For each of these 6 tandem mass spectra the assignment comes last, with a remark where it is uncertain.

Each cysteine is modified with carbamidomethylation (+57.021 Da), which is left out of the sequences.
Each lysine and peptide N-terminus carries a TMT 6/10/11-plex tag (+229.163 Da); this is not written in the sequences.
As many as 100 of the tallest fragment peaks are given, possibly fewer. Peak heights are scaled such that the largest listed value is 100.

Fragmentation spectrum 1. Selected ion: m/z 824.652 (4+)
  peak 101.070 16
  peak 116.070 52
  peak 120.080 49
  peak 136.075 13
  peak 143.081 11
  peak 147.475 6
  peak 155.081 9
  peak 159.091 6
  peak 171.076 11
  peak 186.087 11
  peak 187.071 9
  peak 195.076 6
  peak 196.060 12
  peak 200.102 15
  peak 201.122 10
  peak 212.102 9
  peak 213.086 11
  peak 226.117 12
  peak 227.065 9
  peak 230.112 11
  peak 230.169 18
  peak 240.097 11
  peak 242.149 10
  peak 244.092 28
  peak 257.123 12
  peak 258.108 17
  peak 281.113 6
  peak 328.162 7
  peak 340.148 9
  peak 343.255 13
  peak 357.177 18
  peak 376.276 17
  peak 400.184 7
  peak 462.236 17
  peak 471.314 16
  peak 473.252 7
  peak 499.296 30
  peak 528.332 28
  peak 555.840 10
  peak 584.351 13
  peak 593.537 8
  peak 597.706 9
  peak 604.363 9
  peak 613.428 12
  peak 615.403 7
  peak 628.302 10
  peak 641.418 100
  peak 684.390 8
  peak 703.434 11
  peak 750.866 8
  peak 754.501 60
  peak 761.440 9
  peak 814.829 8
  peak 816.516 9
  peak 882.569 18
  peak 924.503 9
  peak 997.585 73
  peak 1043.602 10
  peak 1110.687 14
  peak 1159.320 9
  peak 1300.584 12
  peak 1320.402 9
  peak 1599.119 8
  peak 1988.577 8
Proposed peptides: {"LQGLLQDLGEAAAQQPPPTS(ph)PGWDTGQNP": 0.70, "LQGLLQDLGEAAAQQPPPTSPGWDT(ph)GQNP": 0.10, "LQGLLQDLGEAAAQQPPPT(ph)SPGWDTGQNP": 0.05}
The peaks do not settle the modification site.
Annotation (best match):
b(4) 641.42
b(7) 997.59
b(5) 754.50
y(1) 116.07
b(3) 528.33
whole tag 230.17
int LQD 357.18
b(6) 882.57
int GEA 258.11
immonium Q 101.07
b(2) 471.31
b(8) 1110.69
b(1) 343.26
y(2)-NH3 213.09
y(2) 230.11
int GEA-H2O 240.10
y(2)-H2O 212.10
int AQQ 328.16
immonium W 159.09

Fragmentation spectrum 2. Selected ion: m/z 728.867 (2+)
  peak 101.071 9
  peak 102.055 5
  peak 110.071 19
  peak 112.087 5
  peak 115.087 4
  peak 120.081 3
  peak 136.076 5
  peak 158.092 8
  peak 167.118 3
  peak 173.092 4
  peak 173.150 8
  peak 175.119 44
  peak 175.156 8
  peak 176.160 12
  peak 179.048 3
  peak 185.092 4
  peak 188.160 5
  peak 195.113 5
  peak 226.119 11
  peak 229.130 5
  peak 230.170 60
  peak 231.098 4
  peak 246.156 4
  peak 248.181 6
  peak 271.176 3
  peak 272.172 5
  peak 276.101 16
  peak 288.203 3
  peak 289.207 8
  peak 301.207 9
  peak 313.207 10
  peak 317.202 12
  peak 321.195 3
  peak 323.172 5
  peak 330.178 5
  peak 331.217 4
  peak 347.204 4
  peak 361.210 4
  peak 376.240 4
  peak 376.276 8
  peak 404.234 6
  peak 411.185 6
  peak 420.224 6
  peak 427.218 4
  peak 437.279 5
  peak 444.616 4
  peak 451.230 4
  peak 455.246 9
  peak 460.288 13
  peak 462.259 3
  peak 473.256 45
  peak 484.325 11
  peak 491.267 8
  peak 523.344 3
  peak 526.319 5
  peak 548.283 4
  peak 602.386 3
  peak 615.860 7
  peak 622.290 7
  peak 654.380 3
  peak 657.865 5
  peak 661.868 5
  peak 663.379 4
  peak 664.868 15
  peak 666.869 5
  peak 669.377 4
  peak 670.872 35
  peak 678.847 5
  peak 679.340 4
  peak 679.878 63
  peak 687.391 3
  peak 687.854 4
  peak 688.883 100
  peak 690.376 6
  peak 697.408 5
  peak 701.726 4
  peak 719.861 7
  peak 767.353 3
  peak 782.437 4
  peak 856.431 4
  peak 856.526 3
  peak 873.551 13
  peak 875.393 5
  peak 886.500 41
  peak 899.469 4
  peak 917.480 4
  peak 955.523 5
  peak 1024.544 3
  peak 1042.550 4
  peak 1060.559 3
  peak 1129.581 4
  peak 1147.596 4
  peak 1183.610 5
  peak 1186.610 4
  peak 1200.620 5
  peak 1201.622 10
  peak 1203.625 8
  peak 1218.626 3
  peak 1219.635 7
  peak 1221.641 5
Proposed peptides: {"SSS(ph)PVTELTAR": 0.99}
Annotation:
precursor-H3PO4++ 679.88
whole tag 230.17
b(3)-H3PO4 473.26
y(1) 175.12
y(8) 886.50
y(4) 460.29
b(1) 317.20
y(1)-NH3 158.09
a(1) 289.21
precursor-H2O++ 719.86
b(2) 404.23
y(6) 690.38
y(9)-H3PO4 955.52
y(3)-NH3 330.18
y(2)-NH3 229.13
immonium E 102.06
immonium R-NH3 112.09
a(2) 376.24
int PVTE 427.22
b(7)-H3PO4 899.47
y(3) 347.20
y(2) 246.16
y(10)-H3PO4 1042.55
b(5)-H3PO4 669.38
b(5) 767.35

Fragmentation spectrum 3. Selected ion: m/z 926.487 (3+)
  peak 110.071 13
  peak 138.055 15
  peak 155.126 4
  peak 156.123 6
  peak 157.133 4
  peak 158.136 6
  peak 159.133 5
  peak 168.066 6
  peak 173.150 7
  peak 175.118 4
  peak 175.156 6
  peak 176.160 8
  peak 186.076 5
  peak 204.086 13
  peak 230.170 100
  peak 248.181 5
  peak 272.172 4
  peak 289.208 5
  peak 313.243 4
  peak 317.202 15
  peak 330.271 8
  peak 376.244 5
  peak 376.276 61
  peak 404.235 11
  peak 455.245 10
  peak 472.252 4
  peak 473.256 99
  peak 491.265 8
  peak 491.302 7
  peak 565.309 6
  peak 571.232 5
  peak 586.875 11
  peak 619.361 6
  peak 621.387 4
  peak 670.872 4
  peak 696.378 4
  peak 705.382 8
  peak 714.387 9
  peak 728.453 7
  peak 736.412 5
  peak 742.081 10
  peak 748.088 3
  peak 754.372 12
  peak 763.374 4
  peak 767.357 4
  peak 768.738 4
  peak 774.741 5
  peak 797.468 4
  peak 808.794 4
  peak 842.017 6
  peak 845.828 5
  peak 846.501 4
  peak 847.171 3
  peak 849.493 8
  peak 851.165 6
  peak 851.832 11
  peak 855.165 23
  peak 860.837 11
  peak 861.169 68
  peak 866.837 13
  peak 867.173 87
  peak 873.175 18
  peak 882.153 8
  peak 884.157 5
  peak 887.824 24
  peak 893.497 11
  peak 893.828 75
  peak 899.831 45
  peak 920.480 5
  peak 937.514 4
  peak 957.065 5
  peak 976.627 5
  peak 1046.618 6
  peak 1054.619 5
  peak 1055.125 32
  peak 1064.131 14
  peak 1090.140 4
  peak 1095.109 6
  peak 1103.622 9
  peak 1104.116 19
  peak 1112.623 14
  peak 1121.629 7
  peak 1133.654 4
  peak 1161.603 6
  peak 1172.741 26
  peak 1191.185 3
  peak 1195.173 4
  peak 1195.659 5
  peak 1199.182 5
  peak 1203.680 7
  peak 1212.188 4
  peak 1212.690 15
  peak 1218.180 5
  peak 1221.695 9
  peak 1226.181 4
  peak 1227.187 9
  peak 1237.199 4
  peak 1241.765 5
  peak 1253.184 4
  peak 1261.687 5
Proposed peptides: {"SSS(ph)PVTELTARS(ph)PVKQDK": 0.99}
Annotation:
whole tag 230.17
b(3)-H3PO4 473.26
precursor-H3PO4+++ 893.83
y(1) 376.28
y(15)-H3PO4++ 1055.13
y(6) 1172.74
y(15)++ 1104.12
b(1) 317.20
b(12)-H3PO4++ 754.37
b(2) 404.24
y(6)++ 586.88
y(2) 491.30
y(11)-H3PO4++ 842.02
y(3) 619.36
y(13)-H3PO4++ 957.07
a(1) 289.21
precursor-H2O+++ 920.48
y(4) 976.63
b(3) 571.23
y(7)-H3PO4 1241.77
y(15)+++ 736.41
b(5) 767.36
int PVKQD 797.47
y(7)-H3PO4++ 621.39
b(11)-H3PO4++ 670.87

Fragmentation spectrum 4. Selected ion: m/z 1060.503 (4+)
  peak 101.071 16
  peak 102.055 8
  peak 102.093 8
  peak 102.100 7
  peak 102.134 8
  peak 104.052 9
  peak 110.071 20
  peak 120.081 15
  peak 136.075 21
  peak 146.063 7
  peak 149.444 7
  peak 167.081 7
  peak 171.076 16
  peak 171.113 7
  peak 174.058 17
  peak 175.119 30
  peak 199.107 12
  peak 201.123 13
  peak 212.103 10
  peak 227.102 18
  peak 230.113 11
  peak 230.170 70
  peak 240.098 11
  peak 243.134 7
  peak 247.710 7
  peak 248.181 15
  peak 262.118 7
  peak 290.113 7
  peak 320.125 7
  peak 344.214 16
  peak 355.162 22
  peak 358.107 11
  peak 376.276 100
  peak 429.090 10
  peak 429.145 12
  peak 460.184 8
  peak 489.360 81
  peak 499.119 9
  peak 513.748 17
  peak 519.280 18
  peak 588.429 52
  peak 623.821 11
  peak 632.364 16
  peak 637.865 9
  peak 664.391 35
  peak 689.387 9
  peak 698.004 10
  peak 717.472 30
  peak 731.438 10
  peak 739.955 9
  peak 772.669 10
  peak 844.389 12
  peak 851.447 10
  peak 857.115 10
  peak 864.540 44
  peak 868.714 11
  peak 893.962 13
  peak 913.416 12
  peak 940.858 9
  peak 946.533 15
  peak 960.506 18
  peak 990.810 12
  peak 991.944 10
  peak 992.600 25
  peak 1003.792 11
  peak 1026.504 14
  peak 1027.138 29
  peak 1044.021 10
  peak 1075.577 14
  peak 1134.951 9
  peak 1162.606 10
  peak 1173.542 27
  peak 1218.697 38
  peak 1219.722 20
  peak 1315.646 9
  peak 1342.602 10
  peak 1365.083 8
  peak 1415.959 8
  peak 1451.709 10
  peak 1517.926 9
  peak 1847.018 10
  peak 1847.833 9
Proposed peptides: {"YGS(ph)LNSLESTSSSGIGSYSTQMSGTDNPEQFEVLK": 0.90}
Annotation:
y(1) 376.28
y(2) 489.36
whole tag 230.17
y(3) 588.43
y(5) 864.54
y(8) 1218.70
y(4) 717.47
b(8) 1173.54
y(6) 992.60
int PEQ 355.16
immonium Y 136.08
int PE 227.10
b(3)-H3PO4 519.28
immonium Q 101.07
b(4)-H3PO4 632.36
immonium F 120.08
int SL 201.12
int PE-CO 199.11
b(5) 844.39
int TQ 230.11
b(9)-H3PO4 1162.61
int NP 212.10
immonium M 104.05
immonium E 102.06
int GI 171.11
int LE 243.13

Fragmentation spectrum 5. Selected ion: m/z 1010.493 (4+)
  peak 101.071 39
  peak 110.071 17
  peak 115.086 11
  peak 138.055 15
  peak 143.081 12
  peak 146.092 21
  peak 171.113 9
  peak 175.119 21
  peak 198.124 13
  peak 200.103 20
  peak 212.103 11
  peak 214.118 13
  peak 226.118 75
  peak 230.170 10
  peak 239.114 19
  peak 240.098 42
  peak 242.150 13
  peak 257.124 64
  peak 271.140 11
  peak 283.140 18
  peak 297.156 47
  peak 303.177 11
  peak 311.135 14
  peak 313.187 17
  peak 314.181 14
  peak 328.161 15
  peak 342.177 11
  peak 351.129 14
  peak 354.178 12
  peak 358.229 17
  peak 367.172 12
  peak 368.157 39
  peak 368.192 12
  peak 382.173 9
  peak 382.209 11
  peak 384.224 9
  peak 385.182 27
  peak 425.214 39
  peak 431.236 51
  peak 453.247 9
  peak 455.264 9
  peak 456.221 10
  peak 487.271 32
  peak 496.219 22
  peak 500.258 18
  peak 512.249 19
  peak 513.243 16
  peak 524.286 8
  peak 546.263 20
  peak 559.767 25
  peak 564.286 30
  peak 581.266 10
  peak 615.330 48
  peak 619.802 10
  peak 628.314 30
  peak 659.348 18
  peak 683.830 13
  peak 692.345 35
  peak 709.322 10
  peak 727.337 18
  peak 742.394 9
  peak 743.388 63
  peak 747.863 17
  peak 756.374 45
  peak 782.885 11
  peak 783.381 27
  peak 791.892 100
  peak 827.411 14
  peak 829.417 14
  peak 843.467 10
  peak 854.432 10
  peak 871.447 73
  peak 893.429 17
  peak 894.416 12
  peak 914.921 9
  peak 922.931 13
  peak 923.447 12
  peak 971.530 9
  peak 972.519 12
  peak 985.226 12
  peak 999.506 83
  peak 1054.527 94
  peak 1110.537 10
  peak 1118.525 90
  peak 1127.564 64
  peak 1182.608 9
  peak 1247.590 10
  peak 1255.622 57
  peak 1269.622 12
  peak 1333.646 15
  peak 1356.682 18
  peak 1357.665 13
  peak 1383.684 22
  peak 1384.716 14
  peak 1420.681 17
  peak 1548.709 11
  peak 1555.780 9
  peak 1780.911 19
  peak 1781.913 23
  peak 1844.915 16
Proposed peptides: {"QEQQQQQQQQAAAVAAASAPQAQSSQPQSM(ox)LDQQR": 0.99}
Annotation:
y(9)-CH4SO 1054.53
y(9) 1118.53
b(6) 999.51
b(5) 871.45
b(7) 1127.56
b(4) 743.39
b(8) 1255.62
y(3) 431.24
b(3) 615.33
int APQ 297.16
int PQAQ 425.21
immonium Q 101.07
b(2) 487.27
int QQQ 385.18
y(9)++ 559.77
b(9) 1383.68
y(1) 175.12
y(4) 546.26
int PQAQS 512.25
y(5) 659.35
b(1) 358.23
int AAAV 313.19
int QQQQ 513.24
int QQA 328.16
y(7)-CH4SO 829.42
int AAA 214.12
int AAV 242.15
y(16)++ 922.93
y(11)-CH4SO 1269.62
int QPQ 354.18
int APQA 368.19
y(13) 1548.71
int QAA 271.14
y(2) 303.18
int QAAA 342.18
b(7)-NH3 1110.54
whole tag 230.17
int QQQA 456.22

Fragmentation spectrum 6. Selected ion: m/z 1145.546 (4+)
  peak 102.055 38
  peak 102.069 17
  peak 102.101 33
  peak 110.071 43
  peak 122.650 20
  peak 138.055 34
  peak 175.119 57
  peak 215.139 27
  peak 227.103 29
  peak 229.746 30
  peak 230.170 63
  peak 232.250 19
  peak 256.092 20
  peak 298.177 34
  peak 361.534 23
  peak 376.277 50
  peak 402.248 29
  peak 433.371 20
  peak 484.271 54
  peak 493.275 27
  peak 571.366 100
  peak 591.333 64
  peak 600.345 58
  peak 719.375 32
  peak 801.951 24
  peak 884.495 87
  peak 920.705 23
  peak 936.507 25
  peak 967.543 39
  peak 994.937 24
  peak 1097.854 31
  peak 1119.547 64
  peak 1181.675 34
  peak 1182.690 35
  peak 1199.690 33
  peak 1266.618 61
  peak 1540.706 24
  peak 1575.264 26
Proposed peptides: {"VLEPSETLTIVSETPTEVHPEPS(ph)PSTMDFPESSTTDVQR": 0.25, "VLEPSETLTIVSET(ph)PTEVHPEPSPSTMDFPESSTTDVQR": 0.10, "VLEPSETLTIVSETPTEVHPEPSPS(ph)TMDFPESSTTDVQR": 0.10, "VLEPSETLTIVS(ph)ETPTEVHPEPSPSTMDFPESSTTDVQR": 0.05}
The peaks do not settle the modification site.
Annotation (best match):
b(3) 571.37
b(6) 884.50
y(10) 1119.55
whole tag 230.17
y(11) 1266.62
y(1) 175.12
immonium H 110.07
b(7)-H2O 967.54
immonium E 102.06
b(9)-H2O 1181.68
b(9) 1199.69
y(6) 719.38
y(3) 402.25

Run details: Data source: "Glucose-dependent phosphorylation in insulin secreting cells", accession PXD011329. In terms of species, the sample is from Rattus norvegicus. Protein cleavage by trypsin. Instrument for these spectra: LTQ Orbitrap Elite.